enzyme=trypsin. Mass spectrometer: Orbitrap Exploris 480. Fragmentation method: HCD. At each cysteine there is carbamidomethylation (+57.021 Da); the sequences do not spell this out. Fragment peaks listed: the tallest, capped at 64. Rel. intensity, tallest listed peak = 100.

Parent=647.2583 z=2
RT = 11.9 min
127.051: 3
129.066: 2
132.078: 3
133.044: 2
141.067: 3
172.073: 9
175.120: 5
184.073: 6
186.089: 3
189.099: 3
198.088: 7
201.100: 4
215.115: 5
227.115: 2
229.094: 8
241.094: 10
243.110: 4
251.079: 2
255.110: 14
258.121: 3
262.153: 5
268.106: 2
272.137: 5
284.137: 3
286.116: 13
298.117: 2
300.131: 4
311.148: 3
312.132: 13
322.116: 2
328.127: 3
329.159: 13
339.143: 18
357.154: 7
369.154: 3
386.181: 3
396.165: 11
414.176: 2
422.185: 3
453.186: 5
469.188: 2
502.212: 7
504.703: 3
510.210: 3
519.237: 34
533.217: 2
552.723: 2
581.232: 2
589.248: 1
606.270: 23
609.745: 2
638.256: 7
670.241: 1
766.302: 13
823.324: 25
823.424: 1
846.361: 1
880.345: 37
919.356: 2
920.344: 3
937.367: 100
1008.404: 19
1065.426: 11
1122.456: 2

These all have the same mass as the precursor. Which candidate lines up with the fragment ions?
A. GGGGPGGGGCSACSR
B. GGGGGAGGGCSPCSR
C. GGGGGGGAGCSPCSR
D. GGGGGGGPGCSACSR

Which one? B, GGGGGAGGGCSPCSR.

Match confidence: confident
Ion assignments: {"129.066": "GA internal", "133.044": "imm. C(cam)", "172.073": "b3", "175.120": "y1", "186.089": "GGA internal", "201.100": "a4", "229.094": "b4", "243.110": "GGGA internal", "258.121": "a5", "262.153": "y2", "268.106": "b5-H2O", "286.116": "b5", "329.159": "a6", "339.143": "b6-H2O", "357.154": "b6", "386.181": "a7", "396.165": "b7-H2O", "414.176": "b7", "422.185": "y3", "453.186": "b8-H2O", "469.188": "y9++", "502.212": "y4-NH3", "504.703": "y10++", "510.210": "b9-H2O", "519.237": "y4", "533.217": "y11++", "552.723": "y12-H2O++", "581.232": "y13-H2O++", "589.248": "y5-NH3", "606.270": "y5", "609.745": "y14-H2O++", "638.256": "p-H2O++", "670.241": "b10-H2O", "766.302": "y6", "823.324": "y7", "880.345": "y8", "919.356": "y9-H2O", "920.344": "y9-NH3", "937.367": "y9", "1008.404": "y10", "1065.426": "y11", "1122.456": "y12"}